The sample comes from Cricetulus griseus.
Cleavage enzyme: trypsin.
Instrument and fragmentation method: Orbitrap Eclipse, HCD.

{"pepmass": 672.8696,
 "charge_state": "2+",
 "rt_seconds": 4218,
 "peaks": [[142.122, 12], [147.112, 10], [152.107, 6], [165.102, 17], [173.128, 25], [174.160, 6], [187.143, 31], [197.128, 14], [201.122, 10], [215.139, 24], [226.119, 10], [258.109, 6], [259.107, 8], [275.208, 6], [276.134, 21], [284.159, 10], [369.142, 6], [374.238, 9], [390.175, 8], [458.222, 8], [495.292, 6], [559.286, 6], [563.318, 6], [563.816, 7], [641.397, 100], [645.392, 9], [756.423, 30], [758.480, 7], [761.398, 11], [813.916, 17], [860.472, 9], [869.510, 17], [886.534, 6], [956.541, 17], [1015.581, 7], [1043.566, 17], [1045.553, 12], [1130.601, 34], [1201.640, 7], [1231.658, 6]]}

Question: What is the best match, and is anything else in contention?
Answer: LTSSSIDPGLNIK
ID confidence: firm, 99%

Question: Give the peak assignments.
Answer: {"147.112": "y1", "173.128": "SI-CO internal", "187.143": "a2", "197.128": "b2-H2O", "201.122": "SI internal", "215.139": "b2", "284.159": "b3-H2O", "374.238": "y3", "458.222": "b5-H2O", "495.292": "PGLNI internal", "641.397": "y6", "756.423": "y7", "869.510": "y8", "956.541": "y9", "1043.566": "y10", "1130.601": "y11", "1231.658": "y12"}
Further peaks fit a co-eluting peptide: FQNPQAEGVNAVEDEIKK (3+, m/z 672.67): y2 275.208, b2 276.134, b3 390.175, y6 761.398, y7 860.472, y9 1045.553, y11 1201.640